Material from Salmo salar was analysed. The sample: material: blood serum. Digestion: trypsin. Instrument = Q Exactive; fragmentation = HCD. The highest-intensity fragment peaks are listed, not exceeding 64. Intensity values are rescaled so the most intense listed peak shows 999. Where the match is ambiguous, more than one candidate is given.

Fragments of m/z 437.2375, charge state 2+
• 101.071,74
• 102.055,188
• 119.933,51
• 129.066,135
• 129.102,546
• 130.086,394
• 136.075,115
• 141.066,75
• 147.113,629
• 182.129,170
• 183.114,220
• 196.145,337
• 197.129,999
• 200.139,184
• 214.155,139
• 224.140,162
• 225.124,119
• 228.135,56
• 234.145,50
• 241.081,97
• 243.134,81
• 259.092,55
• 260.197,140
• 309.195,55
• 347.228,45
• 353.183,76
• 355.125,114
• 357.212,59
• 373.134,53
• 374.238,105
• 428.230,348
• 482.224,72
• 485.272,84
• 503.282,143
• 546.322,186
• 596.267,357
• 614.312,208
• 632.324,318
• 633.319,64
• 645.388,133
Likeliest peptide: QLEENIK
Probability correct: 99%
Next best: none close
Calculated mass: 872.4603 Da
Precursor error: +0.1 ppm
Explained intensity: 65%
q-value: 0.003
Source protein: Leucine-rich repeat-containing protein DDB_G0290503 isoform X1 (LOC106569441, A0ABM3CUI0)
Species: Salmo salar
Precursor neutral mass: 872.460 Da
Residues the ladder does not order: Q1-L2
Fragment matches: 147.113 y1, 260.197 y2, 374.238 y3, 503.282 y4, 632.324 y5, 129.102 y1-18, 130.086 y1-17, 357.212 y3-17, 485.272 y4-18, 614.312 y5-18, 224.140 b2-18, 225.124 b2-17, 353.183 b3-18, 482.224 b4-18, 596.267 b5-18, 101.071 a1, 214.155 a2, 428.230 parent-18^2, 200.139 int NI-28, 228.135 int NI, 241.081 int EE-18, 243.134 int LE, 259.092 int EE, 355.125 int EEN-18, 373.134 int EEN, 102.055 imm(E)